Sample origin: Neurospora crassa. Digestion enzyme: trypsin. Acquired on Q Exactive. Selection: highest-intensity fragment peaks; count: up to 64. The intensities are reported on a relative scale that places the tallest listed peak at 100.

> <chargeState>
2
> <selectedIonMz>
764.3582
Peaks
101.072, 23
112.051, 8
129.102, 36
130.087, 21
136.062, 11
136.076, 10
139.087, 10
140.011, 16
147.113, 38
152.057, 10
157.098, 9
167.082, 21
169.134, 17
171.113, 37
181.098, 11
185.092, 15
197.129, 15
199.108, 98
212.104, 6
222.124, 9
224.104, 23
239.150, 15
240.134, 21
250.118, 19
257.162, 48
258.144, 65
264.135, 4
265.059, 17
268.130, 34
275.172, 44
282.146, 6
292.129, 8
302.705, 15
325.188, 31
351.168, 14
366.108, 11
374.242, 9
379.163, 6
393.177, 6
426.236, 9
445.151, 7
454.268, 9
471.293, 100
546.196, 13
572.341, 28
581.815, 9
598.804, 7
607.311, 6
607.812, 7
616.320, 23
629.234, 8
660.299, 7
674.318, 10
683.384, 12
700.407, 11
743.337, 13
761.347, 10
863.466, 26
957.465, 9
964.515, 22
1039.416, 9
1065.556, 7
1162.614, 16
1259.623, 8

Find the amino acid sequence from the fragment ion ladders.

The precursor, m/z 764.3582 with charge state 2+, has neutral mass 1526.702 Da.

y ladder, starting at 19.018 for water plus a proton, read from the C-terminus:
y1 147.113: +128.095 = K
y2 275.172: +128.059 = Q
y3 374.242: +99.070 = V
y4 471.293: +97.051 = P
y5 572.341: +101.048 = T
y6 700.407: +128.066 = Q
y7 863.466: +163.059 = Y
y8 964.515: +101.049 = T
y9 1065.556: +101.041 = T
y10 1162.614: +97.058 = P
Final y -> MH+: 365.10 = a gap (residues unknown)

The b series is read from the N-terminus and starts from a proton (1.007):
b2 199.108: +198.101 = tentatively P + T, order unknown
b3 366.108: +167.000 = S(+79.97)

What the steps support is <198.101>S[Phospho]PTTYQTPVQK; they leave the rest open.

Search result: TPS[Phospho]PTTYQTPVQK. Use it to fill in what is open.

The gap of 198.101 is TP, calculated 198.100.
Total: 1526.702 Da calculated, 1526.702 Da from the precursor.

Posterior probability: 99%
Identified fragments: 471.293 y4 | 199.108 b2 | 258.144 y2-17 | 257.162 y2-18 | 275.172 y2 | 147.113 y1 | 171.113 a2 | 129.102 y1-18 | 268.130 b3-98 | 325.188 internal PVQ | 572.341 y5 | 863.466 y7 | 101.072 Q immonium | 616.320 y11-98(2+) | 964.515 y8 | 130.087 y1-17 | 169.134 internal PV-28 | 265.059 internal PS[Phospho] | 1162.614 y10 | 197.129 internal PV | 546.196 b5-18 | 683.384 y6-17 | 366.108 b3 | 700.407 y6 | 181.098 b2-18 | 136.076 Y immonium | 581.815 y10(2+) | 1039.416 b9-18 | 426.236 internal QTPV | 454.268 y4-17 | 374.242 y3 | 292.129 internal YQ | 445.151 b4-18 | 1065.556 y9 | 393.177 internal TYQ | 264.135 internal YQ-28